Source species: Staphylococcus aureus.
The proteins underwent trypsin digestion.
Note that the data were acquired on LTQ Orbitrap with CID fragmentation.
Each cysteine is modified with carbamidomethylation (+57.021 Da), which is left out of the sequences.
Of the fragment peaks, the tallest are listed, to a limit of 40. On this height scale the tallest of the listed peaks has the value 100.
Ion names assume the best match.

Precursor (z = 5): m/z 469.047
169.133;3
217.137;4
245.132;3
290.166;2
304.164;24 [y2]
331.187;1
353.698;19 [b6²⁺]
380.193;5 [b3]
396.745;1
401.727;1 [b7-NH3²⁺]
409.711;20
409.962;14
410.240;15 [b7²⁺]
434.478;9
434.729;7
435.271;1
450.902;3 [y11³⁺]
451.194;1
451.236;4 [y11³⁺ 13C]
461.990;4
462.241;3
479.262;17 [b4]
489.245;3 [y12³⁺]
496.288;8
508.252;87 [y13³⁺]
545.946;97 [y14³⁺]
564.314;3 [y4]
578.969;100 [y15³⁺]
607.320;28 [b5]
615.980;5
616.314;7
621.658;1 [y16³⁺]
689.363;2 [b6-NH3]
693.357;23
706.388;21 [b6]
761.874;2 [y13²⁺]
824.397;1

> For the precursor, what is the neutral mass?
It is 2340.199 Da, since (m/z − 1.00728) × 5 gives that value.

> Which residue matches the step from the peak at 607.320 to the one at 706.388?
The peaks are 99.068 apart, matching valine (V) with residue mass 99.068.

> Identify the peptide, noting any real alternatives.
{"HIEVQVIGDEHGNIVHLFER": "confident, 99%"}

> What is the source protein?
Pyruvate carboxylase (pycA, A0A0H3JRU9), residues 211 to 230.

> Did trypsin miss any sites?
The peptide contains none.

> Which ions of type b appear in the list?
b3, b4, b5, b6 and b7.